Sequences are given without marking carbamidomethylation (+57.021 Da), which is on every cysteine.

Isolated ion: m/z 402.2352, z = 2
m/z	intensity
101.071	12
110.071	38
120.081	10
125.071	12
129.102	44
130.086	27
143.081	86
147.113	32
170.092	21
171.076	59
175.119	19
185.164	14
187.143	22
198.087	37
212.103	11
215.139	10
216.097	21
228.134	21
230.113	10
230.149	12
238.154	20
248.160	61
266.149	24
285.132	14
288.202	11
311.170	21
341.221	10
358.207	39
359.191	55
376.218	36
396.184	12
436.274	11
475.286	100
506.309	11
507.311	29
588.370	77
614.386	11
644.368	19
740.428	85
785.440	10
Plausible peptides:
- SQLQVTK: favoured, 75%
- something unlisted: outside chance, 25%
Precursor neutral mass: 802.456 Da
Peak assignments: 475.286: y4 | 588.370: y5 | 248.160: y2 | 129.102: y1-H2O | 198.087: b2-H2O | 147.113: y1 | 130.086: y1-NH3 | 311.170: b3-H2O | 216.097: b2 | 101.071: imm(Q) | 230.149: y2-H2O

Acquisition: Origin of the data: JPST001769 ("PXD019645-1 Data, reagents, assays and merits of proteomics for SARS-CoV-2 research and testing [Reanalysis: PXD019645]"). The sample was digested using trypsin. Mass spectrometer: Orbitrap Fusion Lumos.